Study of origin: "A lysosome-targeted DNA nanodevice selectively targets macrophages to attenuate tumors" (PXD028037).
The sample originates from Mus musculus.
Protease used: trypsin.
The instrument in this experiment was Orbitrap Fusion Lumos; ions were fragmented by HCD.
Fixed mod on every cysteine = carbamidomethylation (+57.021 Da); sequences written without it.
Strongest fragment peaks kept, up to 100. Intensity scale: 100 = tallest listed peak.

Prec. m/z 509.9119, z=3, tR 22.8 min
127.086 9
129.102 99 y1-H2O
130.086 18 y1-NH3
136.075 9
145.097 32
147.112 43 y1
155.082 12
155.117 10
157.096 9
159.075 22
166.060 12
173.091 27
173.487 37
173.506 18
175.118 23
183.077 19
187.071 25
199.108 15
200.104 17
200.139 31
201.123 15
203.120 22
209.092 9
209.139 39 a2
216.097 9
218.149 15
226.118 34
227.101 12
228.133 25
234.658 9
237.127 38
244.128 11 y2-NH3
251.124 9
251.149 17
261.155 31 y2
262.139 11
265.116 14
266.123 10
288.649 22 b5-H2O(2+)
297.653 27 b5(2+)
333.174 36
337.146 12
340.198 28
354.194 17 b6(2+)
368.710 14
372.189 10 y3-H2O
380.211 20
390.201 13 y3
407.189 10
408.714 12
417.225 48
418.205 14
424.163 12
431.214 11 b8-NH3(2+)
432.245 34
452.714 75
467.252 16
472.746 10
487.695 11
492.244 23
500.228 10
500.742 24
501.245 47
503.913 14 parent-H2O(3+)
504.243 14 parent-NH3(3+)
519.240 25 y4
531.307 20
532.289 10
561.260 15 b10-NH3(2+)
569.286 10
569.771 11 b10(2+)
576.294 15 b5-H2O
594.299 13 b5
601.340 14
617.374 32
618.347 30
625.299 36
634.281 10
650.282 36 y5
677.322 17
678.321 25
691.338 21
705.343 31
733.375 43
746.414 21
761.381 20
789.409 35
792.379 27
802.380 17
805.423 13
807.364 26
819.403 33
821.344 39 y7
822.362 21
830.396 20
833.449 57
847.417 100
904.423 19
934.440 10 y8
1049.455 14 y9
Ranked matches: {"HVNKDLGNMEENK": "99%"}
Elemental formula: C62H102N20O23S
Matched intensity: 24%
Bond coverage: 8 of 12
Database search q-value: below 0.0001
From protein: CD166 antigen (Alcam, Q61490)
Organism: Mus musculus
Neutral mass: 1526.714 Da
Order taken from the database: H1-K4, G7-N8